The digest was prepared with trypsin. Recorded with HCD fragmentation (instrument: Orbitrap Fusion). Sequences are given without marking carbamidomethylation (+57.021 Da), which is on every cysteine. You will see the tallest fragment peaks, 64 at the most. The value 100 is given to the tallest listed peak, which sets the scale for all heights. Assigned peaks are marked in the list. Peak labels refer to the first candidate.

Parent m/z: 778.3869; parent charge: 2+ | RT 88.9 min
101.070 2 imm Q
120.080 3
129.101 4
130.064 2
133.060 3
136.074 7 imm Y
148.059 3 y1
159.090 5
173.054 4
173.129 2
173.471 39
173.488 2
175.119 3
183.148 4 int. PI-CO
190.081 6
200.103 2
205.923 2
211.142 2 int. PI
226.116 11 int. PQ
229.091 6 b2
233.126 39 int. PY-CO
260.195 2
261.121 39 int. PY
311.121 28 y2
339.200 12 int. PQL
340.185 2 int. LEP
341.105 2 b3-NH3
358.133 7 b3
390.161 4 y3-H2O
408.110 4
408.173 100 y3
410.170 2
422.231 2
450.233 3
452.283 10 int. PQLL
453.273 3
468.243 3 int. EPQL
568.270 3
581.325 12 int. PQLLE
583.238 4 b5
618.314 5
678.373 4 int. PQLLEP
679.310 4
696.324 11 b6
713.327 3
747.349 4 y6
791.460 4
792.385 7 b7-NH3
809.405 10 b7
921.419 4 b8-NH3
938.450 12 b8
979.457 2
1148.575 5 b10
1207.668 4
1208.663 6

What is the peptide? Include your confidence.
NNEPQLLEPIPYE
Confidence: firm

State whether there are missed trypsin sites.
Count: 0.

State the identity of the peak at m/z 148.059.
The ion y1 accounts for m/z 148.059: the last residue (E), charge 1+.

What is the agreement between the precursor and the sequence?
Error +1.7 ppm vs. calculated m/z 778.3856.

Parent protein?
Large ribosomal subunit protein eL21 (ROHU_014751, A0A498NSE5), residues 145 to 157.